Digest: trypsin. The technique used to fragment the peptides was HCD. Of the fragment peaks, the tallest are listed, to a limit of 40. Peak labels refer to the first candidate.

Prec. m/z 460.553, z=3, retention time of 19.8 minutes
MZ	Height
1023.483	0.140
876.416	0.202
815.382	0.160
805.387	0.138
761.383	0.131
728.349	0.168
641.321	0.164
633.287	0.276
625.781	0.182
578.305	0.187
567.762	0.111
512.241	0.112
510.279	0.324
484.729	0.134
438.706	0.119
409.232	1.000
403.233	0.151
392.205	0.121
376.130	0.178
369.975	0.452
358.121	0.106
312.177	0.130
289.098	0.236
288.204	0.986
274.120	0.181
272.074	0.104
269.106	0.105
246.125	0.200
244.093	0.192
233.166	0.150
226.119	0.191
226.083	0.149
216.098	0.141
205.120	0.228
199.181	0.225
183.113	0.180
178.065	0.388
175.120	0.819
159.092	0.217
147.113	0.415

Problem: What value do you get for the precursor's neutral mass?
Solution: Taking the proton mass 1.00728 off the m/z and then multiplying by 3 gives 1378.637 Da.

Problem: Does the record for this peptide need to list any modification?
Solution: None.

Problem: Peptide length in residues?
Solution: The peptide is 11 residues long.

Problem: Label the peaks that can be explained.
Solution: 175.120: y1+, 288.204: y2+, 403.233: y3+, 633.287: y5+, 761.383: y6+, 876.416: y7+, 438.706: y7++, 1023.483: y8+, 512.241: y8++, 567.762: y9-H2O++

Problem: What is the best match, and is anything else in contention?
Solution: LNEFDKDDDIR
Confidence: firm
Also possible: -
Likely interfering peptide: C[Carbamidomethyl]QSWSSMTPHR, 3+, precursor 459.53. Ions: 289.098: b2+, 312.177: y2+, 376.130: b3+, 409.232: y3+, 510.279: y4+, 641.321: y5+, 728.349: y6+, 815.382: y7+